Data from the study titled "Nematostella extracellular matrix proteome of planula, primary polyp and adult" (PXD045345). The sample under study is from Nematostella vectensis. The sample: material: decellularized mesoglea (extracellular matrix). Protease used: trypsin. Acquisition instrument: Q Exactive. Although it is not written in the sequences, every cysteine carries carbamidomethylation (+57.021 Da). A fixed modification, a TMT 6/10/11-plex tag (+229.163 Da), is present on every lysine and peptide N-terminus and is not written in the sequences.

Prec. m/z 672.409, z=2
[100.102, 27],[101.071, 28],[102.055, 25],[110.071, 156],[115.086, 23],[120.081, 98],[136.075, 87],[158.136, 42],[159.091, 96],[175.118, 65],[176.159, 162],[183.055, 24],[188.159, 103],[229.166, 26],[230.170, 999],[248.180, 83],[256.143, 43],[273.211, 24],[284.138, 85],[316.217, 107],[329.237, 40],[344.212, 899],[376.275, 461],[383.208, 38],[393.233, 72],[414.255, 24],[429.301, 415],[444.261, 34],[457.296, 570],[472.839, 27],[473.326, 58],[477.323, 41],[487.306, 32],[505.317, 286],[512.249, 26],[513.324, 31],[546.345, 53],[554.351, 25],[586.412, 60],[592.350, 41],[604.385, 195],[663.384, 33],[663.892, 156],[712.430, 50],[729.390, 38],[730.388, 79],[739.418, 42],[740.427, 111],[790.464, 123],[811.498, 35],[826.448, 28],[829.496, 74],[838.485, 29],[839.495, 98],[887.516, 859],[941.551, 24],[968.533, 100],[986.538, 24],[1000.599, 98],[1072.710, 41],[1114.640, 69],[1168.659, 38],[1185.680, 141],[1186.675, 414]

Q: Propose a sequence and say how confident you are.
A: NLPWVEK
Estimated confidence: secure

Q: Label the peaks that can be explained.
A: whole tag = 230.170; b1 = 344.212; y5 = 887.516; b2 = 457.296; y1 = 376.275; a2 = 429.301; y2 = 505.317; y3 = 604.385; precursor-NH3²⁺ = 663.892; y4 = 790.464; b4 = 740.427; a1 = 316.217; b6 = 968.533; b5 = 839.495; y6 = 1000.599; imm. W = 159.091; int. PW = 284.138; a4 = 712.430; int. PW-CO = 256.143; int. PWV = 383.208; a5 = 811.498; y5²⁺ = 444.261; y2-H2O = 487.306; int. PWVE = 512.249; imm. E = 102.055; b3 = 554.351